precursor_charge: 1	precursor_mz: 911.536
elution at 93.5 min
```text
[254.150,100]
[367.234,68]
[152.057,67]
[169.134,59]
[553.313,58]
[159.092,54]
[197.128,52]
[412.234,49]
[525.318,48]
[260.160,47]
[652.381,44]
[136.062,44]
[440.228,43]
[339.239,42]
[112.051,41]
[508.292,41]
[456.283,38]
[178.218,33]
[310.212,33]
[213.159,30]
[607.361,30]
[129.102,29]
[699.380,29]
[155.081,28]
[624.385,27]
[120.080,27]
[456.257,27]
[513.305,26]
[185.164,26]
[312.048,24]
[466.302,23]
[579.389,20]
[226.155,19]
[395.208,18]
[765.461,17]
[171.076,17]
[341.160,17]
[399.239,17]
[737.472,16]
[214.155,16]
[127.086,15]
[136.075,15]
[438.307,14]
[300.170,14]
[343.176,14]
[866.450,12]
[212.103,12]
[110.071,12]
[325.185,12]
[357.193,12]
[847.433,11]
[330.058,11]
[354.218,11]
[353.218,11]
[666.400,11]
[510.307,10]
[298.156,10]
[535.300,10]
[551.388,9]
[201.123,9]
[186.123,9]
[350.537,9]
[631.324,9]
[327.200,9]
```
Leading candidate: VLWGPVLGA (near certain)
PTMs: none; Formula: C45H70N10O10; Theoretical neutral mass: 910.5276 Da; Backbone bonds with an ion: 6 of 8; Source protein: 7-alpha-hydroxycholest-4-en-3-one 12-alpha-hydroxylase (CYP8B1, Q9UNU6); Residues: 2-10; Taxon: Homo sapiens; Measured neutral mass: 910.529 Da
Fragment ions:
```text
[254.150,100] GPV internal
[367.234,68] GPVL internal
[152.057,67] ?
[169.134,59] ?
[553.313,58] b5
[159.092,54] imm. W
[197.128,52] ?
[412.234,49] ?
[525.318,48] a5
[260.160,47] y3
[652.381,44] b6
[136.062,44] ?
[440.228,43] WGPV internal
[339.239,42] ?
[112.051,41] ?
[508.292,41] ?
[456.283,38] y5
[178.218,33] ?
[310.212,33] PVL internal
[213.159,30] b2
[607.361,30] ?
[129.102,29] ?
[699.380,29] y7
[155.081,28] ?
[624.385,27] a6
[120.080,27] ?
[456.257,27] b4
[513.305,26] y6
[185.164,26] a2
[312.048,24] ?
[466.302,23] ?
[579.389,20] ?
[226.155,19] ?
[395.208,18] ?
[765.461,17] b7
[171.076,17] ?
[341.160,17] WGP internal
[399.239,17] b3
[737.472,16] a7
[214.155,16] ?
[127.086,15] ?
[136.075,15] ?
[438.307,14] ?
[300.170,14] ?
[343.176,14] ?
[866.450,12] ?
[212.103,12] ?
[110.071,12] ?
[325.185,12] ?
[357.193,12] LWG internal
[847.433,11] ?
[330.058,11] ?
[354.218,11] ?
[353.218,11] ?
[666.400,11] ?
[510.307,10] ?
[298.156,10] ?
[535.300,10] b5-H2O
[551.388,9] ?
[201.123,9] ?
[186.123,9] ?
[350.537,9] ?
[631.324,9] ?
[327.200,9] ?
```

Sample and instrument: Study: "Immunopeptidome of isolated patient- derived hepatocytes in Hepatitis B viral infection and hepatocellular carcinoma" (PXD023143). The sample material stems from Homo sapiens. Recorded for this sample: extract: HLA-I bound peptides (immunoprecipitation). Was there a digestion step? No, the peptides were measured without protease treatment. Instrument = Orbitrap Fusion Lumos; fragmentation = HCD.